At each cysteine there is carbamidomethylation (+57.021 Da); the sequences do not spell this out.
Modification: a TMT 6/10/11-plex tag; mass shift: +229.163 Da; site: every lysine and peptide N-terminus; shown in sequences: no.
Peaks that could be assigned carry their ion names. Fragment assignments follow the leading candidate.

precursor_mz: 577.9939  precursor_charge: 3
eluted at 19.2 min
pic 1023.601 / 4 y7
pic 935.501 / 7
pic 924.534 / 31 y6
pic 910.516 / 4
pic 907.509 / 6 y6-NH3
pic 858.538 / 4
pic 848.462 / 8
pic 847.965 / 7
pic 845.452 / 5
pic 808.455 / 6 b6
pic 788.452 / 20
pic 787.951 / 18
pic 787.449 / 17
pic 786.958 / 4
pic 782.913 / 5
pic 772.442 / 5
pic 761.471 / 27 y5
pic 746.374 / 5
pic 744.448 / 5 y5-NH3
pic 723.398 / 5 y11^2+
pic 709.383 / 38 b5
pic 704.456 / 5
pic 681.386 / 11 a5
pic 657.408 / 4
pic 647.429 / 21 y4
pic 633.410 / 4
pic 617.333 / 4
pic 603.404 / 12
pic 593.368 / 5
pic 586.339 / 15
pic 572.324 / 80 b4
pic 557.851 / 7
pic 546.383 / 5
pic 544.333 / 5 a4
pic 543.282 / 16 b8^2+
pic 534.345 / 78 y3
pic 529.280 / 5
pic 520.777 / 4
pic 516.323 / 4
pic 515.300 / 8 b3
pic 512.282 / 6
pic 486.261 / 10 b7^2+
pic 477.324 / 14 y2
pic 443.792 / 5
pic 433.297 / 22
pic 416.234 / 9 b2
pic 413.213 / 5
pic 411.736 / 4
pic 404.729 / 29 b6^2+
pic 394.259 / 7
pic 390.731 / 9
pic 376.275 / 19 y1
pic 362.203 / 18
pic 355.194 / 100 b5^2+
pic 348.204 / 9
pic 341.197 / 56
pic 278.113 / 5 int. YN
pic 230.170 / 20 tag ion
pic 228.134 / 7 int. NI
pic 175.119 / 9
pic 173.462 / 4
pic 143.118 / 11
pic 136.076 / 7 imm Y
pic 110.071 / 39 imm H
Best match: GEVGHVYNIGTK (0.90)
Elemental formula: C72[13C]8H128N18[15N]2O22; Mass error: -7.1 ppm; Cleavages seen: 11 of 11; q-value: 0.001; Protein match: Trifunctional UDP-glucose 4,6-dehydratase/UDP-4-keto-6-deoxy-D-glucose 3,5-epimerase/UDP-4-keto-L-rhamnose-reductase RHM1 (RHM1, Q9SYM5); Position in protein: 242-253; Species: Arabidopsis thaliana; Measured neutral mass: 1730.960 Da; Residues the ladder does not order: none

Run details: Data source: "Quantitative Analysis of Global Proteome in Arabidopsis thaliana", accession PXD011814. The specimen is from Arabidopsis thaliana. Experimental condition: material: seedling. Peptides were generated by digestion with trypsin. Tandem mass spectra were obtained on Q Exactive by means of HCD fragmentation.